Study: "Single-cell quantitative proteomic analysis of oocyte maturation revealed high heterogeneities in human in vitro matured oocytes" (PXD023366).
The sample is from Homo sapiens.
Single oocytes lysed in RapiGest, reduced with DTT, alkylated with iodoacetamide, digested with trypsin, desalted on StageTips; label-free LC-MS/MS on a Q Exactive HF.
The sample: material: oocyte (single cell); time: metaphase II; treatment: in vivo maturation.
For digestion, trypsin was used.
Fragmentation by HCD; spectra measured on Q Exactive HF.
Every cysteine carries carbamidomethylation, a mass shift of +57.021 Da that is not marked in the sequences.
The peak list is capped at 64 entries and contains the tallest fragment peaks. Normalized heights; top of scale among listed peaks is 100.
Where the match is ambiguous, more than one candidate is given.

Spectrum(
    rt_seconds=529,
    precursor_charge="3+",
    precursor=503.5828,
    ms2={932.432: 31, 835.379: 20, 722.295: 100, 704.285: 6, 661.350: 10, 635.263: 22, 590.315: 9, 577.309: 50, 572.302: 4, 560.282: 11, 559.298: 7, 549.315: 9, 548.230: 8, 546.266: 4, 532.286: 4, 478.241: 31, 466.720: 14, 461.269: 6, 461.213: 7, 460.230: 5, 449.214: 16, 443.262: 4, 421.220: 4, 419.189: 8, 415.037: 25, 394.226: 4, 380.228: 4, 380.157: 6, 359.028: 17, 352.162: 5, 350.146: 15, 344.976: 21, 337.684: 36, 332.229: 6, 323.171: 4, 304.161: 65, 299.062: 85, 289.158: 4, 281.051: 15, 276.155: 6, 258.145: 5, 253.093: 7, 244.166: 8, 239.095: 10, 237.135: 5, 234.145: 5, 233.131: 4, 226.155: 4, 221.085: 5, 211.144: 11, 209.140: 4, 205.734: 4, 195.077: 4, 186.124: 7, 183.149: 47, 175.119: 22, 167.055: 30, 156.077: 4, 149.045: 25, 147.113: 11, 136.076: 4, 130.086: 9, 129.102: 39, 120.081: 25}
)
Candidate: KPDHVPISSEDER
Conf.: very strong, 99%
Molecular formula: C63H101N19O24 | Calculated mass: 1507.7267 Da | Share of listed intensity explained: 58% | Backbone bonds with an ion: 10 of 12 | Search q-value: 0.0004 | Species: Homo sapiens
Assigned peaks: y1 = 175.119 | y2 = 304.161 | y3 = 419.189 | y4 = 548.230 | y5 = 635.263 | y6 = 722.295 | y7 = 835.379 | y8 = 932.432 | y8++ = 466.720 | b2 = 226.155 | b4 = 478.241 | b5 = 577.309 | b5++ = 289.158 | b6++ = 337.684 | b7++ = 394.226 | y6-H2O = 704.285 | b3-H2O = 323.171 | b4-H2O = 460.230 | b4-NH3 = 461.213 | b5-H2O = 559.298 | b5-NH3 = 560.282 | a5 = 549.315 | int. PI-CO = 183.149 | int. HV-CO = 209.140 | int. PI = 211.144 | int. HV = 237.135 | int. DH = 253.093 | int. PDH = 350.146 | int. DHV = 352.162 | int. PDHV = 449.214 | int. PDHVP = 546.266